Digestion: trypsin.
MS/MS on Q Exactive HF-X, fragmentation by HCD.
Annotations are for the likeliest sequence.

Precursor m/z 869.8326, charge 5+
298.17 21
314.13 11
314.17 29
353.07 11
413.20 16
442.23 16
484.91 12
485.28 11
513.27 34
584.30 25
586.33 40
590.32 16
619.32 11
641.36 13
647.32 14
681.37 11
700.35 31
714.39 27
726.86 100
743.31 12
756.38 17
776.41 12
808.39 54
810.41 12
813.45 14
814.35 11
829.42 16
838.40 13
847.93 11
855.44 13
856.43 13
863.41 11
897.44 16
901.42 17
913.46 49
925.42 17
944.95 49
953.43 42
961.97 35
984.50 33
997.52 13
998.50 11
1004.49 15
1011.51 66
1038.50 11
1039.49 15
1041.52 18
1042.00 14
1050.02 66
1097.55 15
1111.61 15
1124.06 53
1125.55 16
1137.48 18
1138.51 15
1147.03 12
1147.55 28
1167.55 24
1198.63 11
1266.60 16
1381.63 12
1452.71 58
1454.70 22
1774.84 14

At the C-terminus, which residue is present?
Arginine, symbol R.

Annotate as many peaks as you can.
590.32,y5
913.46,y7
984.50,y8
1452.71,y12
726.86,y12²⁺
484.91,y12³⁺
808.39,y13²⁺
901.42,y14²⁺
944.95,y15²⁺
1050.02,y17²⁺
700.35,y17³⁺
681.37,b5
810.41,b6
925.42,b7
1038.50,b8
1167.55,b9
1266.60,b10
1381.63,b11
847.93,b14²⁺
897.44,b15²⁺
961.97,b16²⁺
1011.51,b17²⁺
1124.06,b19²⁺
997.52,b25³⁺
1041.52,y17-NH3²⁺
298.17,PLS internal
314.17,ELA internal

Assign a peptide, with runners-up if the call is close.
YFKELEDLEVDGQKVEVPQPLSWYPEELAWHTNLSR (confidence 99%)

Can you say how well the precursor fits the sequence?
Referenced to the computed m/z of 869.8349, the error is -2.6 ppm.

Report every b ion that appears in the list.
b5, b6, b7, b8, b9, b10, b11, b14, b15, b16, b17, b19 and b25.